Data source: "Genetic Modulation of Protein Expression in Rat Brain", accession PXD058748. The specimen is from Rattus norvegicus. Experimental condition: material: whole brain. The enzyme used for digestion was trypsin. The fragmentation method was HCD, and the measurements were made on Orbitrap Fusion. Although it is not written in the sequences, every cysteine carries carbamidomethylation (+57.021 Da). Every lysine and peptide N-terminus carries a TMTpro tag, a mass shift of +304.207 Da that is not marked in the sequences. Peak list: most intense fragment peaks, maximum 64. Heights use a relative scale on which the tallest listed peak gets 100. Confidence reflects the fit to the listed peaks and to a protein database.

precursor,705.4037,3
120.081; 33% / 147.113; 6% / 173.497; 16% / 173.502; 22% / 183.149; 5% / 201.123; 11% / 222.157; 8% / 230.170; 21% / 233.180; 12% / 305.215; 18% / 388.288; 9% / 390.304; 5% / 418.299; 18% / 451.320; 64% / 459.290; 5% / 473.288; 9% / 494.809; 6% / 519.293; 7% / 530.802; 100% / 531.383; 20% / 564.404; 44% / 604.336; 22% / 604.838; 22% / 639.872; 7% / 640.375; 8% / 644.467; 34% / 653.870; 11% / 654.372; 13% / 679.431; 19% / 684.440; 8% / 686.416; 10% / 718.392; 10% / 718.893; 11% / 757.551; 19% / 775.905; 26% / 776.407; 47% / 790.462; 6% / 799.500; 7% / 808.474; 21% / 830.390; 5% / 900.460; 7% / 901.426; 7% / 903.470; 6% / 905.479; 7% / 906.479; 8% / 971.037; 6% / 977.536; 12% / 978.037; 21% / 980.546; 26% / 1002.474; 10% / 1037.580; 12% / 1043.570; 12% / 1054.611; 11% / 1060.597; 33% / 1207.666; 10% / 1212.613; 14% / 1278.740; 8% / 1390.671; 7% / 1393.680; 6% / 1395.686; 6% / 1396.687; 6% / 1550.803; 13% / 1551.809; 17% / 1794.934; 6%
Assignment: LRELEDFVEDLK - confident, 99%
Mods: only the fixed ones
Fragment annotation:
120.081	immonium F
305.215	cleaved tag
390.304	a1
418.299	b1
451.320	y1
473.288	b5^2
519.293	y6-NH3^2
530.802	b6^2
564.404	y2
604.336	b7^2
604.838	b7^2 M+1
653.870	b8^2
654.372	b8^2 M+1
679.431	y3
686.416	b3-NH3
718.392	b9^2
718.893	b9^2 M+1
775.905	b10^2
776.407	b10^2 M+1
790.462	y4-H2O
799.500	b4-NH3
808.474	y4
1037.580	y6-NH3
1043.570	b6-NH3
1054.611	y6
1060.597	b6
1207.666	b7
1550.803	b10
1551.809	b10 M+1